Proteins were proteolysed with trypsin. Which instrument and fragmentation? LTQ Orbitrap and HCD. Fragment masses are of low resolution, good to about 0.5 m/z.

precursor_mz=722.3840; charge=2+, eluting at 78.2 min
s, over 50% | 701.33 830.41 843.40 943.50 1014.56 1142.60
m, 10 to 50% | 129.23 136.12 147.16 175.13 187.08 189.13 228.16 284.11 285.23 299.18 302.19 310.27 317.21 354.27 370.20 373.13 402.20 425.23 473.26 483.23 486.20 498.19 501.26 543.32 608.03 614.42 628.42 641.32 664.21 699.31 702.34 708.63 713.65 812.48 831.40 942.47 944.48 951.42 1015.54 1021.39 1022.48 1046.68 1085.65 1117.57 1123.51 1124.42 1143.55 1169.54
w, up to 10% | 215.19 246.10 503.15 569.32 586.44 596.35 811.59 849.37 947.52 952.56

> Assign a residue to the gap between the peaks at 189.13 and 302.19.
The two peaks differ by 113.06; this matches leucine or isoleucine (L/I), residue mass 113.08.

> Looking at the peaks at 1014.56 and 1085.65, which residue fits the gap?
Difference 71.09, in line with alanine (A) (residue mass 71.04).

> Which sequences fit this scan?
MGIGAALESAPTVAR (99%)

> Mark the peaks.
175.13 [y1] | 246.10 [y2] | 543.32 [y5] | 701.33 [y7] | 830.41 [y8] | 943.50 [y9] | 1014.56 [y10] | 1085.65 [y11] | 1142.60 [y12] | 628.42 [y13(2+)] | 189.13 [b2] | 302.19 [b3] | 501.26 [b6] | 228.16 [y2-H2O] | 284.11 [b3-H2O] | 483.23 [b6-H2O] | 402.20 [a5] | 473.26 [a6] | 596.35 [b7-H2O or y6-H2O] | 614.42 [y6 or b7] | 812.48 [b9-H2O or y8-H2O] | 713.65 [precursor-H2O(2+)] | 702.34 [y7 M+1] | 831.40 [y8 M+1] | 944.48 [y9 M+1] | 1015.54 [y10 M+1] | 1143.55 [y12 M+1]